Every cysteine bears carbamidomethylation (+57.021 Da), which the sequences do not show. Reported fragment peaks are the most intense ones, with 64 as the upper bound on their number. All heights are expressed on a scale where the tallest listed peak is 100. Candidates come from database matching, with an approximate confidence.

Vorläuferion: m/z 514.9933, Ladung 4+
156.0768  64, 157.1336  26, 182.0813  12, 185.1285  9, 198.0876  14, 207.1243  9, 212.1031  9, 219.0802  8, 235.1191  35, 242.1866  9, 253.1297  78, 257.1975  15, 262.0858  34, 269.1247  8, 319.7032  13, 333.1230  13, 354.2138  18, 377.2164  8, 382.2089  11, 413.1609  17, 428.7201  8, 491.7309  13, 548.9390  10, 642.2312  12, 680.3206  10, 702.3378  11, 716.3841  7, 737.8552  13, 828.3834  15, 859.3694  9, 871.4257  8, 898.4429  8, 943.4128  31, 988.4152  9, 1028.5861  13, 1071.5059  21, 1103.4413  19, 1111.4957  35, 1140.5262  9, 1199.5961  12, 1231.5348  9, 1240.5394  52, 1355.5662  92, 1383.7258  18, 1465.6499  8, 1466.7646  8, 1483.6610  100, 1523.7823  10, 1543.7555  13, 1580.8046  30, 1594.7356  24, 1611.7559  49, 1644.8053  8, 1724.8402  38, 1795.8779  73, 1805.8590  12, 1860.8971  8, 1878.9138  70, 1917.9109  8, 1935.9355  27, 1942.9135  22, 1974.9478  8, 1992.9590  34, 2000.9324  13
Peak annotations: [(156.0768, "y1"), (157.1336, "internal-AI-CO"), (185.1285, "internal-AI"), (198.0876, "b3-CH4SO"), (219.0802, "internal-M[+15.9949]A"), (235.1191, "y2-H2O"), (242.1866, "internal-IK"), (253.1297, "y2"), (257.1975, "internal-KK"), (262.0858, "b3"), (269.1247, "b4-CH4SO"), (333.1230, "b4"), (382.2089, "b5-CH4SO"), (413.1609, "y3"), (491.7309, "y8++"), (548.9390, "b15+++"), (642.2312, "y5"), (898.4429, "y15++"), (1111.4957, "y9"), (1240.5394, "y10"), (1355.5662, "y11"), (1465.6499, "y12-H2O"), (1483.6610, "y12"), (1580.8046, "b15-CH4SO"), (1594.7356, "y13-NH3"), (1611.7559, "y13"), (1644.8053, "b15"), (1724.8402, "y14"), (1795.8779, "y15"), (1878.9138, "y16-CH4SO"), (1935.9355, "y17-CH4SO"), (1942.9135, "y16")]
Candidates, best first:
1) GGM[+15.9949]AIKKDEERLANDCPH [99%]
PTMs: oxidation on M3
Monoisotopic mass: 2055.9466 Da
Mass error: -1.2 ppm
Matched intensity: 71%
Bond coverage: 13 of 17
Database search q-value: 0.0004
Species: Caenorhabditis elegans
Precursor neutral mass: 2055.944 Da

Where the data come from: The sample material stems from Caenorhabditis elegans. Recorded for this sample: strain: syp-4::ha(ie29); gfp::cosa-1(meIs8); genotype: HA-tagged SYP-4, GFP-tagged COSA-1; material: meiotic nuclei from germline; time: young adult (48 hours after L1); medium: peptone-enriched nematode growth medium with E. coli OP50; treatment: bait: anti-HA antibody (SYP-4::HA); extract: anti-HA immunoprecipitation, in-gel digestion. Peptides were produced with chymotrypsin as the protease.